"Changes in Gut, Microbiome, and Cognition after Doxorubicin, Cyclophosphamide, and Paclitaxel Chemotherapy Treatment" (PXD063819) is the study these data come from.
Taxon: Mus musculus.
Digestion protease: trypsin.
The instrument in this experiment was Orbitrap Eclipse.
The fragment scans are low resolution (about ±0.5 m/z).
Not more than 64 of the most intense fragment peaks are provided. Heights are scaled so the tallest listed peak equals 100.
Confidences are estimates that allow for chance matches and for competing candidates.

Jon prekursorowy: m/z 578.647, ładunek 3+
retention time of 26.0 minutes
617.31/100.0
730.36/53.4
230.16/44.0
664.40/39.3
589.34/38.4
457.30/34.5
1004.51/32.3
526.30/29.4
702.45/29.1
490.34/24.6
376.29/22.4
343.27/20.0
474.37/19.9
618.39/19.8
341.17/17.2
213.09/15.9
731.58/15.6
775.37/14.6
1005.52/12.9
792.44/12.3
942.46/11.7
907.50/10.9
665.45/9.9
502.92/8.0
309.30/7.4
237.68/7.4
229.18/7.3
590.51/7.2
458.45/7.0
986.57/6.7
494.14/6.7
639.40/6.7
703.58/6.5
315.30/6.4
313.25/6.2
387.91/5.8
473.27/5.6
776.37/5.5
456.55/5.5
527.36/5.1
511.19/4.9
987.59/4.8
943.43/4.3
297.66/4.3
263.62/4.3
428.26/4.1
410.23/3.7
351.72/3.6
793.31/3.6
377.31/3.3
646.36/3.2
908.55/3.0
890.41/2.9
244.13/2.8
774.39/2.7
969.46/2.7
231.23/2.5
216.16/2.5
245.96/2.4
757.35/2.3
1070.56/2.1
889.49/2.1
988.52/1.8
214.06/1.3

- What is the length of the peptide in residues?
  It contains 11 residues.

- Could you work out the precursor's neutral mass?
  1732.919 Da, where the mass equals 3 times (m/z − 1.00728).

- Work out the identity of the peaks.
  y(1)+ at 376.29, y(2)+ at 490.34, y(4)+ at 664.40, y(5)+ at 792.44, y(6)+ at 907.50, y(7)+ at 1004.51, y(7)++ at 502.92, y(9)++ at 639.40, b(1)+ at 343.27, b(2)+ at 457.30, b(3)+ at 617.31, b(4)+ at 730.36, b(6)+ at 942.46, b(7)+ at 1070.56, y(2)-NH3+ at 473.27, y(4)-H2O+ at 646.36, y(5)-H2O+ at 774.39, y(6)-H2O+ at 889.49, y(6)-NH3+ at 890.41, a(1)+ at 315.30, a(3)+ at 589.34, a(4)+ at 702.45, y(1)+ isotope at 377.31, b(2)+ isotope at 458.45, b(3)+ isotope at 618.39, y(4)+ isotope at 665.45, y(5)+ isotope at 793.31, y(6)+ isotope at 908.55, b(6)+ isotope at 943.43, y(7)+ isotope at 1005.52

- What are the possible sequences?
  {"[TMT6plex]-INC[Carbamidomethyl]IPDQSSNK[TMT6plex]": "99%"}

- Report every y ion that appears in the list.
  y1, y2, y4, y5, y6, y7 and y9.

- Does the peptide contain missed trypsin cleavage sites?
  None present.